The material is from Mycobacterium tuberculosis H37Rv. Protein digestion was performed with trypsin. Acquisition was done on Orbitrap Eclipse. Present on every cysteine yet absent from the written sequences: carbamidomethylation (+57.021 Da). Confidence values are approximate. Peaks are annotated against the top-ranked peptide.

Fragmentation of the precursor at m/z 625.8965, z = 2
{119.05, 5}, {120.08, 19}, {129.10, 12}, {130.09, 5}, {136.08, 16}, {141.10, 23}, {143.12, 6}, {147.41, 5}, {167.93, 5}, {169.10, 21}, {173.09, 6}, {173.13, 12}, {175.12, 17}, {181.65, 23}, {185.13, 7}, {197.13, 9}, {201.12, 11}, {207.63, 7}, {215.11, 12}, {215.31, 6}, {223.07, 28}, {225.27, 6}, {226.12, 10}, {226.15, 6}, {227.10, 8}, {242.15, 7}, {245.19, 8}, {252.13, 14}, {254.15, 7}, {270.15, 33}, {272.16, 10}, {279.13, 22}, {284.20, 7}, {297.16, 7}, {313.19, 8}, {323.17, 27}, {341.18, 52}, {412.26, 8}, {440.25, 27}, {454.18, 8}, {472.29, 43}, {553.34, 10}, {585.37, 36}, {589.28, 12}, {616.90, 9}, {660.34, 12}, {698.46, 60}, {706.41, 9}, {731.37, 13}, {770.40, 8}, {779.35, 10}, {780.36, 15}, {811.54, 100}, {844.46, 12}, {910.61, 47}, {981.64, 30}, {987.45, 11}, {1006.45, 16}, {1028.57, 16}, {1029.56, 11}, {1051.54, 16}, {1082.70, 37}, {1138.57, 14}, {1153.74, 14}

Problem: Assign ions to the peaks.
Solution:
mz,ion
175.12,y1+
472.29,y4+
585.37,y5+
698.46,y6+
811.54,y7+
910.61,y8+
981.64,y9+
1082.70,y10+
1153.74,y11+
169.10,b2+
270.15,b3+
341.18,b4+
440.25,b5+
553.34,b6+
252.13,b3-H2O+
323.17,b4-H2O+
141.10,a2+
242.15,a3+
313.19,a4+
173.09,internal-AT
173.13,internal-SL-CO
201.12,internal-SL
254.15,internal-TAV-H2O
272.16,internal-TAV
284.20,internal-AVL

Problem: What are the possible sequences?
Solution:
1) PATAVLLLPSLR 0.99

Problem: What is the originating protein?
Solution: Probable helicase HelZ (helZ, I6YCF3), residues 55 to 66.

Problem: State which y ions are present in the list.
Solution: y1, y4, y5, y6, y7, y8, y9, y10 and y11.

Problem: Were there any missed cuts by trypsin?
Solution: No, none.